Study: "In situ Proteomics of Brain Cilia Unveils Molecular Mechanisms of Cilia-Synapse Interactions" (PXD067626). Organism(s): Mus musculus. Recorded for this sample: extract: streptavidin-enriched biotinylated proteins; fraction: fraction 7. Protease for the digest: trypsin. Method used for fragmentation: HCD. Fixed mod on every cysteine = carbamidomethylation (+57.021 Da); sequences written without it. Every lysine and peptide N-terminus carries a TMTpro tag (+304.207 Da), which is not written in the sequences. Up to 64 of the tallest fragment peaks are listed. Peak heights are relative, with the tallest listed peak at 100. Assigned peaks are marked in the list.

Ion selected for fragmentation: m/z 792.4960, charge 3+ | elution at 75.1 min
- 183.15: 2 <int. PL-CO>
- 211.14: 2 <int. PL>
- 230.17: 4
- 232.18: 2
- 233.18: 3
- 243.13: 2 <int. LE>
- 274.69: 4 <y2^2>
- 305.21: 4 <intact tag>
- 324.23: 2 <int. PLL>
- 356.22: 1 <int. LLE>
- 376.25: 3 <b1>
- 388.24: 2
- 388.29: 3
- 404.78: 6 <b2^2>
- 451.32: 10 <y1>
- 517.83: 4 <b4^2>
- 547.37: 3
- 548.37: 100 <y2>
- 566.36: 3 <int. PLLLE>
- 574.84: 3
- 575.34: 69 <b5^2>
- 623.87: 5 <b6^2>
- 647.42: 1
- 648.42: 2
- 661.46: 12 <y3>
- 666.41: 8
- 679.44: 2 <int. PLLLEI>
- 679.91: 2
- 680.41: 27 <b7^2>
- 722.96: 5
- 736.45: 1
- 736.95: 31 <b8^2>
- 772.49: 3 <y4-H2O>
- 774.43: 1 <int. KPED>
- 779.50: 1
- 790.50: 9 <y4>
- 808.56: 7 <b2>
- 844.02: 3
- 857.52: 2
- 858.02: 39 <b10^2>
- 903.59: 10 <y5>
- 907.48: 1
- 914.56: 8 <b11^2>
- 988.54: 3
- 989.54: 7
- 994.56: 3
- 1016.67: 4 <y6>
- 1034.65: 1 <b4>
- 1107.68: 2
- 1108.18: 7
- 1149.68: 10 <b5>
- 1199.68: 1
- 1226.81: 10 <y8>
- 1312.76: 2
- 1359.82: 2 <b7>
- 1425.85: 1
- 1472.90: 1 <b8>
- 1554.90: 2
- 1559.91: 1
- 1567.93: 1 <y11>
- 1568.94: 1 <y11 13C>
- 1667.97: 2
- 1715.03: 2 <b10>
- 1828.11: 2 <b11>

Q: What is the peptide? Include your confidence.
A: AKPEDPLLLEIPK - firm, 99%

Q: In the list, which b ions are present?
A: b1, b2, b4, b5, b6, b7, b8, b10 and b11.

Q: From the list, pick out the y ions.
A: y1, y2, y3, y4, y5, y6, y8 and y11.

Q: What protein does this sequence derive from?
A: aldose reductase (Akr1b10, Q8BIV6), residues 221 to 233.

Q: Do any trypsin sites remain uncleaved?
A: None present.